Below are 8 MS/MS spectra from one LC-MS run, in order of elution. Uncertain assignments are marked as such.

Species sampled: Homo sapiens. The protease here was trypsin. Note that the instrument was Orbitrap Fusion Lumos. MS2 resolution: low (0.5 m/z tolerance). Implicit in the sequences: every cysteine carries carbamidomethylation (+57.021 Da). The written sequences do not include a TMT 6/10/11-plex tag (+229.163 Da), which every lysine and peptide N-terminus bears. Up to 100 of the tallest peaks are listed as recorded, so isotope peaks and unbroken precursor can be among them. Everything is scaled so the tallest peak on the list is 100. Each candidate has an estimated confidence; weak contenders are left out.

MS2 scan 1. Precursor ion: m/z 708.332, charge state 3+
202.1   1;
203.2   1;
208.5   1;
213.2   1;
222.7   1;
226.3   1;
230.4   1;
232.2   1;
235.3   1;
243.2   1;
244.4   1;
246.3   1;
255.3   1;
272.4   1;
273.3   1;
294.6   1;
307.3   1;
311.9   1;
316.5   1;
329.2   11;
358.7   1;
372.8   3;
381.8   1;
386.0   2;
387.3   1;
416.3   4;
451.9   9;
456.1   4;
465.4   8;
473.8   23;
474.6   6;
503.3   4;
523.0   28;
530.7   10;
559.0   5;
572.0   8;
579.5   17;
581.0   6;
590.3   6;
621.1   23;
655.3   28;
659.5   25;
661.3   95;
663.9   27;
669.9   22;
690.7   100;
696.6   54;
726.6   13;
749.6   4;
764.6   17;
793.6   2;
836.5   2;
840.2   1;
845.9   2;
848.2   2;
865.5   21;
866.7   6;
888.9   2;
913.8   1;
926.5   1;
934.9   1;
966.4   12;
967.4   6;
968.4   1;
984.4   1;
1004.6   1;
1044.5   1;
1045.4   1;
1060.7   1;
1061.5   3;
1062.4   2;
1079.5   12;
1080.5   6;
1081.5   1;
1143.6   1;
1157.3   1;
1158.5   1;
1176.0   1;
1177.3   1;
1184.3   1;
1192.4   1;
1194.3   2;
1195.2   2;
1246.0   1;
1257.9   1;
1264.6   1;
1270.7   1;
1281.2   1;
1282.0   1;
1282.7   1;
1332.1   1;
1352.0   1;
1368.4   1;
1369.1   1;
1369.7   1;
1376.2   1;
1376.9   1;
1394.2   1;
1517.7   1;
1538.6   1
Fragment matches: 329.2 is y(3), 372.8 is b(5)-98^2+, 465.4 is b(6)^2+, 473.8 is b(7)-98^2+, 503.3 is y(5), 523.0 is b(7)^2+, 530.7 is b(8)-98^2+, 579.5 is b(8)^2+, 581.0 is b(9)-98^2+, 590.3 is y(6), 621.1 is b(9)-18^2+, 865.5 is y(9), 966.4 is y(10), 967.4 is y(10) M+1, 1061.5 is y(11)-18, 1062.4 is y(11)-18 M+1, 1079.5 is y(11), 1080.5 is y(11) M+1
Candidates:
1. RTTS(ph)SSDLTTSSSSSGPR	low
2. RTTSS(ph)SDLTTSSSSSGPR	very low
3. RT(ph)TSSSDLTTSSSSSGPR	very low
4. RTT(ph)SSSDLTTSSSSSGPR	very low
Organism: Homo sapiens

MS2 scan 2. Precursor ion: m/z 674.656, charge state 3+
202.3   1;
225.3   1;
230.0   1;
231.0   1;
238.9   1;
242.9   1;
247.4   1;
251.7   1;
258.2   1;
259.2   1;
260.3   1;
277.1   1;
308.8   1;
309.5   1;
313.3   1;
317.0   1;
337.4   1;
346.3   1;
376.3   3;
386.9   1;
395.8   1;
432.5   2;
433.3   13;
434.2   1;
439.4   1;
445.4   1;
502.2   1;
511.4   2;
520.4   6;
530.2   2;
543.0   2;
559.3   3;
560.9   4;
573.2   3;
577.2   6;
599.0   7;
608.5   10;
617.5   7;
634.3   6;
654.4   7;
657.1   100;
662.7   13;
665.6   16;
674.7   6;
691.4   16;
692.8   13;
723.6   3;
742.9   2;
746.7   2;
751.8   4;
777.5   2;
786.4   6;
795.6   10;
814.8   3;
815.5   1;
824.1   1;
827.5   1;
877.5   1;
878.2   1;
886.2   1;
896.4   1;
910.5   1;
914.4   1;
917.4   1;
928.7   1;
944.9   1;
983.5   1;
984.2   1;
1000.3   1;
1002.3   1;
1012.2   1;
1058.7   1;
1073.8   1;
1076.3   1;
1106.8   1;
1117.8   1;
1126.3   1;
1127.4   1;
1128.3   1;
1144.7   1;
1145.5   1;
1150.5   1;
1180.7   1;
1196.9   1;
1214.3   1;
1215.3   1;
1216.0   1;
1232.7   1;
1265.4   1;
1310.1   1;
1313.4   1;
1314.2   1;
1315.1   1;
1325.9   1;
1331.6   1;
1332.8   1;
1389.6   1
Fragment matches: 376.3 is y(1), 433.3 is y(2), 434.2 is y(2) M+1, 520.4 is y(3), 559.3 is y(4)-18, 573.2 is b(10)^2+, 634.3 is y(5), 657.1 is b(12)-18^2+, 691.4 is y(6), 723.6 is b(14)^2+, 751.8 is b(15)^2+, 786.4 is b(16)-18^2+, 795.6 is b(16)^2+, 814.8 is b(17)-18^2+
Candidates:
1. TNS(ph)TGGSSGSSVGGGSGK	very low
2. TNSTGGS(ph)SGSSVGGGSGK	very low
3. TNSTGGSS(ph)GSSVGGGSGK	very low
4. TNST(ph)GGSSGSSVGGGSGK	very low

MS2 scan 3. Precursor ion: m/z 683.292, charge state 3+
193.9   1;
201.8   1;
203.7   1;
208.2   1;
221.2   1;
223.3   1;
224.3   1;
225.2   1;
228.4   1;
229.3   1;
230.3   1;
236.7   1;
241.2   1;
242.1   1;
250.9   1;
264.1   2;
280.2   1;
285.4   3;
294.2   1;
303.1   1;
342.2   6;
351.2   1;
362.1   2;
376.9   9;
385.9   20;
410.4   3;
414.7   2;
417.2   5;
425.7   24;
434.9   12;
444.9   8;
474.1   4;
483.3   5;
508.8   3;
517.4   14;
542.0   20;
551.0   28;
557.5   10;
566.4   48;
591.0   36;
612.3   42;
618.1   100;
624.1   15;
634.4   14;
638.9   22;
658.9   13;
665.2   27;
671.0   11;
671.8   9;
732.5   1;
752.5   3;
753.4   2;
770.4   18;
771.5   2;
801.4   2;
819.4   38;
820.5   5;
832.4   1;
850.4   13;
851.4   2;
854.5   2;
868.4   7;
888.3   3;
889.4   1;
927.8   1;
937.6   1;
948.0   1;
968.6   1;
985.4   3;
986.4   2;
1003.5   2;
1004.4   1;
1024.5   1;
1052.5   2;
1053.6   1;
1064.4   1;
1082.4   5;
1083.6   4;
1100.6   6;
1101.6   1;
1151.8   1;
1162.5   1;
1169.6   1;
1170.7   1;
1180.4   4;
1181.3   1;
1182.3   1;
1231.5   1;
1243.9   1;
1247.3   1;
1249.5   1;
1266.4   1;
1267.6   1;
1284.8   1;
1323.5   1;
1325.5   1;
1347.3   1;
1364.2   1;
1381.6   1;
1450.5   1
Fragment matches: 285.4 is b(3)-98^2+, 342.2 is b(4)-98^2+, 385.9 is b(5)-98^2+, 410.4 is y(7)^2+, 417.2 is y(3), 425.7 is b(5)-18^2+, 434.9 is b(5)^2+, 444.9 is y(8)-98^2+, 542.0 is y(10)-98^2+ or y(9)^2+, 566.4 is b(8)-98^2+, 591.0 is y(10)^2+, 634.4 is y(11)^2+, 770.4 is b(5)-98, 771.5 is b(5)-98 M+1, 801.4 is y(7)-18, 819.4 is y(7), 820.5 is y(7) M+1, 850.4 is b(5)-18, 868.4 is b(5), 985.4 is y(9)-98, 1082.4 is y(10)-98, 1180.4 is y(10), 1181.3 is y(10) M+1
Candidates:
1. RNS(ph)NSPPS(ph)PSSMNQR	low
2. RNSNS(ph)PPS(ph)PSSMNQR	very low
3. RNS(ph)NS(ph)PPSPSSMNQR	very low
Organism: Homo sapiens

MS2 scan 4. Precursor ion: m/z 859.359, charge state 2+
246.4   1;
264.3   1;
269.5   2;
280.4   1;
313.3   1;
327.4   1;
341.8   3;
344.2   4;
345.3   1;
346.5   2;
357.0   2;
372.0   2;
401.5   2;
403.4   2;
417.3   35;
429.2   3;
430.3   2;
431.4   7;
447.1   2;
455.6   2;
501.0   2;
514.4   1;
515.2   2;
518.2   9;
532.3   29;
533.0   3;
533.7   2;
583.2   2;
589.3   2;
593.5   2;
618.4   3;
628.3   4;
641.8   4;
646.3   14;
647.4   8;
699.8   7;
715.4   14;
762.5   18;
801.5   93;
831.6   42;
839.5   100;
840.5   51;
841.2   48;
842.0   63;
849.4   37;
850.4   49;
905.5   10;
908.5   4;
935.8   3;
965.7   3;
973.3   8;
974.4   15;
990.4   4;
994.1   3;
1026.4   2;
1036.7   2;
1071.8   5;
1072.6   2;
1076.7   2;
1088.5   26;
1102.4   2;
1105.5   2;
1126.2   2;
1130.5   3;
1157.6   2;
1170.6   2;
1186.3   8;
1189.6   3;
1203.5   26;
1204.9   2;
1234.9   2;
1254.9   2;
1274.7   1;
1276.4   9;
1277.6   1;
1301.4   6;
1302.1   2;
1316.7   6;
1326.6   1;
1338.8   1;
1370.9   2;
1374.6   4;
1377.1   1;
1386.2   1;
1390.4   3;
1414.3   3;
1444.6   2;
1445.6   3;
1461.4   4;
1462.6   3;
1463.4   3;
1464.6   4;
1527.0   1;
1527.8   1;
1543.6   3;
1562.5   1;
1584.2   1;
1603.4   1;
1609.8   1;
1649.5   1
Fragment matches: 344.2 is b(1), 403.4 is a(2), 417.3 is y(3), 431.4 is b(2), 518.2 is b(3), 532.3 is y(4), 618.4 is a(4), 628.3 is b(4)-18, 646.3 is b(4), 715.4 is b(5)-98, 850.4 is precursor-18^2+, 905.5 is y(7), 973.3 is b(7)-98, 974.4 is y(8)-98, 1088.5 is b(8)-98, 1102.4 is y(9)-98, 1186.3 is b(8), 1189.6 is y(10)-98, 1203.5 is b(9)-98, 1276.4 is y(11)-98, 1277.6 is y(11)-98 M+1, 1301.4 is b(9), 1316.7 is b(10)-98, 1374.6 is y(11), 1445.6 is b(11)-98, 1543.6 is b(11)
Candidates:
1. NSSQS(ph)EEDDIER	high
Theoretical neutral mass: 1716.7043 Da; Matched intensity: 33%; Cleavages seen: 8 of 11; Organism: Homo sapiens

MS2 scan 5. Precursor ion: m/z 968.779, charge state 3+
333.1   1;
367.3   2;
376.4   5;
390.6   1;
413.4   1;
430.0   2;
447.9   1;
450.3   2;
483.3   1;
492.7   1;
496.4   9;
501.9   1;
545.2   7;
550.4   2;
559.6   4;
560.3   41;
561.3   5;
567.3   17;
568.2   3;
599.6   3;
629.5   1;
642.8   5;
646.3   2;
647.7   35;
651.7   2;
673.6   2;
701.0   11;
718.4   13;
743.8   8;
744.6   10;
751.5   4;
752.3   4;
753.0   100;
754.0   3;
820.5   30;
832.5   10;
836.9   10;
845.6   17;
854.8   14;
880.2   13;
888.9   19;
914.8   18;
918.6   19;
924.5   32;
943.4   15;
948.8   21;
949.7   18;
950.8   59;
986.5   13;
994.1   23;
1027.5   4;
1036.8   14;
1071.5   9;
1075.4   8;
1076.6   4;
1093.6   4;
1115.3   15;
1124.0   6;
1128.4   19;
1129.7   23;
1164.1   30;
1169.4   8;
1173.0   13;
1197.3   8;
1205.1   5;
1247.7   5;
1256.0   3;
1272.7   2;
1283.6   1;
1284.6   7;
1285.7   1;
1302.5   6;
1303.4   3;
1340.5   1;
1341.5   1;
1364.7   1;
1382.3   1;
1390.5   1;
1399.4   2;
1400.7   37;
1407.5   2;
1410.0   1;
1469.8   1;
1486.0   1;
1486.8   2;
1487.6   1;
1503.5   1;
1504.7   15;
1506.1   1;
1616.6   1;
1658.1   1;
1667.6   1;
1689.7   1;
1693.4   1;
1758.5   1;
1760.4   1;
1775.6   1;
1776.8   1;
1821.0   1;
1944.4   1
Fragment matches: 367.3 is b(1), 496.4 is b(2), 559.6 is b(9)-98^2+, 560.3 is y(3), 561.3 is y(3) M+1, 567.3 is b(3), 568.2 is b(3) M+1, 646.3 is b(4)-18, 651.7 is b(11)-98^2+, 701.0 is b(11)^2+, 718.4 is y(5), 751.5 is b(5), 753.0 is y(12)^2+, 820.5 is b(6)-98, 832.5 is y(6), 845.6 is y(14)^2+, 888.9 is y(15)^2+, 943.4 is y(7)-17, 994.1 is y(17)^2+, 1036.8 is b(17)^2+, 1124.0 is b(20)-98^2+, 1128.4 is b(8), 1129.7 is b(19)^2+, 1164.1 is b(20)-18^2+, 1169.4 is y(20)^2+, 1173.0 is b(20)^2+ or b(21)-98^2+, 1205.1 is y(21)^2+, 1247.7 is y(10), 1256.0 is b(22)-18^2+, 1272.7 is b(10), 1400.7 is b(11), 1504.7 is y(12)
Candidates:
1. HEAPSS(ph)PISGQPCGDDQNASPSK	fairly high
2. HEAPS(ph)SPISGQPCGDDQNASPSK	very low
Theoretical neutral mass: 2903.3163 Da; Matched intensity: 55%; Cleavages seen: 14 of 22; Organism: Homo sapiens

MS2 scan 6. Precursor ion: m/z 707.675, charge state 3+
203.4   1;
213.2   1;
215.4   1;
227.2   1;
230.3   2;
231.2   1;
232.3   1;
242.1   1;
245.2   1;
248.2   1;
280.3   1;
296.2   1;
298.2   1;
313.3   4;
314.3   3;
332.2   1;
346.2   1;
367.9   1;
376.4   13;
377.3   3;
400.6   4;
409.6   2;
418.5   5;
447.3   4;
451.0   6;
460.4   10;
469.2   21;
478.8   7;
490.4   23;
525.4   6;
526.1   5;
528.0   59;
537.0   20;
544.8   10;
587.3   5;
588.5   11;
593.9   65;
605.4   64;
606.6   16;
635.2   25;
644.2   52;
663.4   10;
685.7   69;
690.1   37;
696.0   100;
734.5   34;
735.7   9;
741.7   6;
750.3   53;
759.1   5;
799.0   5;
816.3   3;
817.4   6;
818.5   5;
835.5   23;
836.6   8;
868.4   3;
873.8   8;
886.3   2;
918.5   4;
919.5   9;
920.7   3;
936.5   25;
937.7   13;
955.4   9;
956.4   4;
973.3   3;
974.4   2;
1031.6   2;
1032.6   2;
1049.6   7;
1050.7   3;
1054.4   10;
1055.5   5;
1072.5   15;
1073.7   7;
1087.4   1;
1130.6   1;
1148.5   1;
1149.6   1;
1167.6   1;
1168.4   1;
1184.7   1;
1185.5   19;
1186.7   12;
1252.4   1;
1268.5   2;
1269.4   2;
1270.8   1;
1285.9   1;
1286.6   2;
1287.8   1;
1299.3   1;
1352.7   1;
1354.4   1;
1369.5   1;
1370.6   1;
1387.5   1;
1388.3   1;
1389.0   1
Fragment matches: 376.4 is y(1), 377.3 is y(1) M+1, 418.5 is y(5)^2+, 490.4 is y(2), 525.4 is y(7)^2+, 528.0 is b(8)-18^2+, 537.0 is b(8)^2+, 544.8 is b(9)-98^2+, 587.3 is y(3)-18, 588.5 is y(3)-17, 605.4 is y(3), 644.2 is b(10)^2+, 685.7 is b(11)-18^2+, 734.5 is y(4), 735.7 is y(4) M+1, 759.1 is b(12)^2+, 817.4 is y(5)-18, 835.5 is y(5), 836.6 is y(5) M+1, 868.4 is b(6)-18, 918.5 is y(6)-18, 919.5 is y(6)-17, 920.7 is y(6)-17 M+1, 936.5 is y(6), 955.4 is b(7)-18, 973.3 is b(7), 974.4 is b(7) M+1, 1049.6 is y(7), 1050.7 is y(7) M+1, 1054.4 is b(8)-18, 1072.5 is b(8), 1185.5 is b(9), 1286.6 is b(10), 1287.8 is b(10) M+1
Candidates:
1. SNS(ph)NSSSVITTEDNK	low
2. SNSNS(ph)SSVITTEDNK	very low
3. S(ph)NSNSSSVITTEDNK	very low
Organism: Homo sapiens

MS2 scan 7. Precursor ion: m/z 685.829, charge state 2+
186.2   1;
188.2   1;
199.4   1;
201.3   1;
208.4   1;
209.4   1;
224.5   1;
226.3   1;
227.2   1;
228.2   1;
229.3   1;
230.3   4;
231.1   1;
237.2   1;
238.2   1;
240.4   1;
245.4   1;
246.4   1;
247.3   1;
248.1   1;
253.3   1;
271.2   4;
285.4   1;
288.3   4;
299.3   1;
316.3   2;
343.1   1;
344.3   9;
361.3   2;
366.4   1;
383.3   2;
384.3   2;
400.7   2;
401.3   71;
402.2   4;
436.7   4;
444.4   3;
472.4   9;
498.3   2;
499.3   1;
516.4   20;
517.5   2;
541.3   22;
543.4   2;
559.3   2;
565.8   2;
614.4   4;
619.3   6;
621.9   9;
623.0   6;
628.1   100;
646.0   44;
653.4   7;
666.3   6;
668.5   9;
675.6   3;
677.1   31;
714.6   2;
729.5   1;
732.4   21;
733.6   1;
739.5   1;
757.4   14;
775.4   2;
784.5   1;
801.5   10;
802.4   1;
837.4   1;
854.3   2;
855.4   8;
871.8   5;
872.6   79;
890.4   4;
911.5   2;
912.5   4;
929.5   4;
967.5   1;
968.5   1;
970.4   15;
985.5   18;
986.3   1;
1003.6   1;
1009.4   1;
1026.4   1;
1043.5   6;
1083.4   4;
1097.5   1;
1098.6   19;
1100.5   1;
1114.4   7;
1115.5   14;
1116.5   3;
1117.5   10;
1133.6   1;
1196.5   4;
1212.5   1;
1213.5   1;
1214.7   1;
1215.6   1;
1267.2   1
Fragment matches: 271.2 is y(2)-17, 288.3 is y(2), 316.3 is a(1), 344.3 is b(1), 401.3 is y(3), 402.2 is y(3) M+1, 444.4 is a(2), 472.4 is b(2), 516.4 is y(4), 517.5 is y(4) M+1, 541.3 is b(3)-98, 677.1 is precursor-18^2+, 732.4 is y(6), 733.6 is y(6) M+1, 757.4 is b(5)-98, 801.5 is y(7)-98, 802.4 is y(7)-98 M+1, 855.4 is b(5), 929.5 is y(8)-98, 970.4 is b(6), 985.5 is b(7)-98, 986.3 is b(7)-98 M+1, 1083.4 is b(7), 1098.6 is b(8)-98, 1196.5 is b(8)
Candidates:
1. NQS(ph)SEDILR	low
2. NQSS(ph)EDILR	low
Organism: Homo sapiens

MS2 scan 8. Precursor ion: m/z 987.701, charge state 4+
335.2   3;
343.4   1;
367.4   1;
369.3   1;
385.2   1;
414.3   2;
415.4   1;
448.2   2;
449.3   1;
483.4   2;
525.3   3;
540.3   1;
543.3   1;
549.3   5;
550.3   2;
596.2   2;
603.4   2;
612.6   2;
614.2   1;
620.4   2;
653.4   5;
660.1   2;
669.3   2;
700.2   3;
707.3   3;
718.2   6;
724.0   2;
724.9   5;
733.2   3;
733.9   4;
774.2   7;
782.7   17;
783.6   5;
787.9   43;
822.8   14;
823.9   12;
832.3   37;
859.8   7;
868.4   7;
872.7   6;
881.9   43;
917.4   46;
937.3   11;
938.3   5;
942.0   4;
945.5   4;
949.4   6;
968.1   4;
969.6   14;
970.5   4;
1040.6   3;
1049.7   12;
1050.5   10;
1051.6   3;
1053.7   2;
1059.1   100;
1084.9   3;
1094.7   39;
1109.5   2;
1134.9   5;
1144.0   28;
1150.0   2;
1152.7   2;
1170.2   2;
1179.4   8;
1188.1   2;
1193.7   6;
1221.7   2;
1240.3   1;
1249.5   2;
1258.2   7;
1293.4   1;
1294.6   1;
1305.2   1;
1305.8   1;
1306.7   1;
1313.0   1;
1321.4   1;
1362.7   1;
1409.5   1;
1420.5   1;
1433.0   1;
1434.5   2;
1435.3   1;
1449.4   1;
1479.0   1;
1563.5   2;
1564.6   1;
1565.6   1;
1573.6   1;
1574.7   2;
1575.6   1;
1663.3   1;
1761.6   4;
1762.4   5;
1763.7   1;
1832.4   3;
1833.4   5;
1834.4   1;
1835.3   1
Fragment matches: 335.2 is y(2), 414.3 is b(2), 415.4 is b(2) M+1, 448.2 is y(3), 449.3 is y(3) M+1, 483.4 is b(3)-98, 549.3 is y(4), 550.3 is y(4) M+1, 603.4 is y(5)-17, 620.4 is y(5), 653.4 is y(12)^2+, 782.7 is b(13)^2+, 832.3 is b(14)^2+, 937.3 is y(8) or y(20)-17^2+, 945.5 is y(20)^2+, 1049.7 is b(19)-18^2+ or y(22)-18^2+, 1144.0 is y(24)^2+ or b(21)-18^2+
Candidates:
1. LAS(ph)PSGSTS(ph)SGLEVVAPEGTSAPGGGPGTLDDSATICR	very low
2. LAS(ph)PSGSTSS(ph)GLEVVAPEGTSAPGGGPGTLDDSATICR	very low
3. LAS(ph)PSGS(ph)TSSGLEVVAPEGTSAPGGGPGTLDDSATICR	very low
4. LAS(ph)PS(ph)GSTSSGLEVVAPEGTSAPGGGPGTLDDSATICR	very low